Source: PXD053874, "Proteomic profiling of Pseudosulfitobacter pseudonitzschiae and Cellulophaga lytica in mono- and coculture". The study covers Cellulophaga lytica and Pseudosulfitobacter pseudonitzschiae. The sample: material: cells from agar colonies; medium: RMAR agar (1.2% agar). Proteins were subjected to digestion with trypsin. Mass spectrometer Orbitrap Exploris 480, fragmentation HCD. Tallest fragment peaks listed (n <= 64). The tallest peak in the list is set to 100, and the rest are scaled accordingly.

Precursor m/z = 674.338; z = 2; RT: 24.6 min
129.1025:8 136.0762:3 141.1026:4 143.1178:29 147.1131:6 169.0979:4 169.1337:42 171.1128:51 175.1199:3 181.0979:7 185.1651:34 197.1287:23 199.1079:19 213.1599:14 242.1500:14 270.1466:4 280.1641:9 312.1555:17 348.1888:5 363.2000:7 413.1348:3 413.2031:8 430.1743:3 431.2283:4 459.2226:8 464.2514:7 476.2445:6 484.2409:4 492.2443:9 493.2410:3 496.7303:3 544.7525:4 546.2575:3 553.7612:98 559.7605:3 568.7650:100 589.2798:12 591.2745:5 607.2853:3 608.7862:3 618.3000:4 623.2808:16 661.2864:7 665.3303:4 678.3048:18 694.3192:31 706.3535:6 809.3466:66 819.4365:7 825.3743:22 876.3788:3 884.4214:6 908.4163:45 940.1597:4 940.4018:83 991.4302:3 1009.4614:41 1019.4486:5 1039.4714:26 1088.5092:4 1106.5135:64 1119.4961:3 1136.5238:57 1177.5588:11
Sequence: GIAPTVDAMESTR
Probability: 90%
Next best: none
Formula: C55H94N16O21S
Calculated mass: 1346.6500 Da
Intensity explained: 50%
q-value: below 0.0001
Precursor neutral mass: 1346.661 Da
Fragment ions: {"AP-28 internal": 141.1026, "a2": 143.1178, "AP internal": 169.0979, "b2": 171.1128, "y1": 175.1199, "PT-18 internal": 181.0979, "PT internal": 199.1079, "b3": 242.1500, "APT internal": 270.1466, "y3": 363.2000, "PTVD internal": 413.2031, "PTVDA internal": 484.2409, "y4": 492.2443, "y10-18^2": 544.7525, "y10^2": 553.7612, "y11^2": 589.2798, "y5": 623.2808, "precursor-18^2": 665.3303, "y6": 694.3192, "y7": 809.3466, "y8": 908.4163, "y9": 1009.4614, "y10-18": 1088.5092, "y10": 1106.5135, "y11": 1177.5588}